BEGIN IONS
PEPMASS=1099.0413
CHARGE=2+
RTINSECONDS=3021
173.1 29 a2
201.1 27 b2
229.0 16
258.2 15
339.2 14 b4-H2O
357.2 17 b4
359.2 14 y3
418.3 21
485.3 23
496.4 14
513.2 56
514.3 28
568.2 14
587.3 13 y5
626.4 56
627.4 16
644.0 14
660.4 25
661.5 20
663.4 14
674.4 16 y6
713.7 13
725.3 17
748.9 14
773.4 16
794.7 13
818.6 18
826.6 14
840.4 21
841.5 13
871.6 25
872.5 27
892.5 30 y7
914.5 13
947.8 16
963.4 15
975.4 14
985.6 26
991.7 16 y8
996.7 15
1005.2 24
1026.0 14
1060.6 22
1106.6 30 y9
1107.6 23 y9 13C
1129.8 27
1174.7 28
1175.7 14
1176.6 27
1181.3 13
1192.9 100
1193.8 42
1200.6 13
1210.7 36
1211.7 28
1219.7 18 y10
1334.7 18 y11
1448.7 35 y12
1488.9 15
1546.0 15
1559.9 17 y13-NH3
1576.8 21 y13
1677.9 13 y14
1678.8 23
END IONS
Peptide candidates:
* TVVGYTQNDLDVW(diox)SEVIAR (90%)
Formula: C96H149N25O34
Calculated mass: 2196.0699 Da
Precursor mass error: -0.8 ppm
Explained intensity: 25%
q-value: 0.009
Source protein: Phenylacetate-coenzyme A ligase (Ccel_0669, B8I7C5)
Neutral mass: 2196.068 Da
Stretches of unproven order: T1-V2, V3-G4, E15-V16, I17-R19

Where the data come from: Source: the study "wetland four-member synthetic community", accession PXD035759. A four-species synthetic wetland community (cellulolytic fermenter, sulfate reducer, hydrogenotrophic and acetoclastic methanogens) was grown on cellulose for 7 days, with or without daily sulfate addition, to study cross-feeding and the response to sulfate intrusion. Sample conditions: organism: Ruminiclostridium cellulolyticum + Desulfovibrio vulgaris + Methanospirillum hungatei + Methanosaeta concilii; strain: H10 + Hildenborough + JF-1 + GP6; material: cells (quad-culture cell pellet); medium: modified VM medium with 10 g/L cellulose. Digest: trypsin. Acquisition details: instrument LTQ Orbitrap Elite, fragmentation HCD. Fragments were measured at unit resolution, so match them within 0.5 m/z.